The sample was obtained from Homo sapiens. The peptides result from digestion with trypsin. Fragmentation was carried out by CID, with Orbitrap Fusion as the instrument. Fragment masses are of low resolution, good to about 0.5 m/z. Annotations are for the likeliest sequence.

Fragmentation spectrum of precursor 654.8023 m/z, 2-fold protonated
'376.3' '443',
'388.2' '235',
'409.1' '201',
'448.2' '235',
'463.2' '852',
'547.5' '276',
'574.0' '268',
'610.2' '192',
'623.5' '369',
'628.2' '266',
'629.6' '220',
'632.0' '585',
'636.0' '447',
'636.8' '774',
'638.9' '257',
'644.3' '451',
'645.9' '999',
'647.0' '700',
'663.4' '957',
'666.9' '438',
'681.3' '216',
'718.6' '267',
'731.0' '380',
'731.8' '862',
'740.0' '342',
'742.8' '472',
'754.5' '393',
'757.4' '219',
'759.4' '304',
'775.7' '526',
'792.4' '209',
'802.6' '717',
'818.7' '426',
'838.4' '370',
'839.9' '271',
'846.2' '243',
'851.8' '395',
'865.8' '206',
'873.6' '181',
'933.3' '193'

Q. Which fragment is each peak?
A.
y1: 376.3
b3: 388.2
y2: 463.2
b5-H2O: 628.2
precursor-H2O²⁺: 645.9
y4: 663.4
y5: 792.4
b7: 846.2
b8: 933.3

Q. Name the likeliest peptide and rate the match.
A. EEEEEEASK[+229.1629] [confident]

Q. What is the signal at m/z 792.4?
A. At m/z 792.4: y5, corresponding to the last 5 residues (EEASK), charge 1+.

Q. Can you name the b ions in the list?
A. b3, b7 and b8.